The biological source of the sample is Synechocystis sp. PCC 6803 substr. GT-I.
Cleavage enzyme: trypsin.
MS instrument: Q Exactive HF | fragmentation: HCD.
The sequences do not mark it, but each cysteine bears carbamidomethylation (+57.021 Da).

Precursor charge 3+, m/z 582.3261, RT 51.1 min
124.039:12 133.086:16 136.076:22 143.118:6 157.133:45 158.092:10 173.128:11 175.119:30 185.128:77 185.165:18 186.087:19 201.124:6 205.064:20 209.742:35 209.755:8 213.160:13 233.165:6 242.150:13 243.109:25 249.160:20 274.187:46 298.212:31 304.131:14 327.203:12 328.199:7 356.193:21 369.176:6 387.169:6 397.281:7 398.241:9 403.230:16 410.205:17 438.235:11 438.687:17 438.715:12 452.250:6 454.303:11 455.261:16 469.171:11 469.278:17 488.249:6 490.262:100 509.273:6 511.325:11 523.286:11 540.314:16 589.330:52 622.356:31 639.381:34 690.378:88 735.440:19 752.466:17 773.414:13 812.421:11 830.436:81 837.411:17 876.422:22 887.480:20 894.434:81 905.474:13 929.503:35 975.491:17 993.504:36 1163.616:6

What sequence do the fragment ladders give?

A neutral mass of 1743.956 Da follows from the precursor at m/z 582.3261 with charge 3+.

From the C-terminus, the y series, with water plus one proton (19.018) as its origin:
y1 175.119: +156.101 = R
y2 274.187: +99.068 = V
y3 403.230: +129.043 = E
y4 490.262: +87.032 = S
y5 589.330: +99.068 = V
y6 690.378: +101.048 = T
y7 837.411: +147.033 = M(+15.99)
y8 894.434: +57.023 = G
y9 993.504: +99.070 = V
y11 1163.616: +170.112 = a gap (could be A + V, or G + L/I, in either order)
From the last y ion to the whole peptide (MH+): 581.35 = a stretch of undetermined residues

b ladder, starting at 1.007 for a proton, read from the N-terminus:
b2 185.128: +184.121 = a gap (could be A + L/I, in either order)
b3 298.212: +113.084 = L/I
b4 397.281: +99.069 = V
b5 511.325: +114.044 = N
b? 639.381: +128.056 = a gap (could be Q, or A + G, in either order)
b? 752.466: +113.085 = L/I

Given the precursor mass, the b ion at 511.325 and the y ion at 1163.616 break bonds that are 71.03 apart: A
Given the precursor mass, the b ion at 639.381 and the y ion at 1163.616 break bonds that are 57.03 apart: G

That gives (184.121 Da)LVNAGLVGM[+15.9949]TVSEVR; these steps do not settle the rest. Each L may be isoleucine.

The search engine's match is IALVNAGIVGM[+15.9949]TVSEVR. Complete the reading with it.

Gap 184.121 -> IA (184.121)
Total: 1743.955 Da calculated, 1743.956 Da from the precursor.

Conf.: 99%
Explained peaks:
y1: 175.119
y2: 274.187
y3: 403.230
y4: 490.262
y5: 589.330
y6: 690.378
y7: 837.411
y8: 894.434
y9: 993.504
y11: 1163.616
b2: 185.128
b3: 298.212
b4: 397.281
b5: 511.325
b7: 639.381
b8: 752.466
y1-NH3: 158.092
y7-CH4SO: 773.414
y7-H2O²⁺: 410.205
y8-CH4SO: 830.436
y8-H2O: 876.422
y8-H2O²⁺: 438.715
y9-CH4SO: 929.503
y9-H2O: 975.491
y9-H2O²⁺: 488.249
b7-NH3: 622.356
b8-NH3: 735.440
a2: 157.133
int(TV-CO): 173.128
int(LV-CO): 185.165
int(NA): 186.087
int(TV): 201.124
int(GM[+15.9949]): 205.064
int(LV): 213.160
int(AGI): 242.150
int(NAG): 243.109
int(VGM[+15.9949]): 304.131
int(LVN): 327.203
int(NAGI): 356.193
int(ALVN): 398.241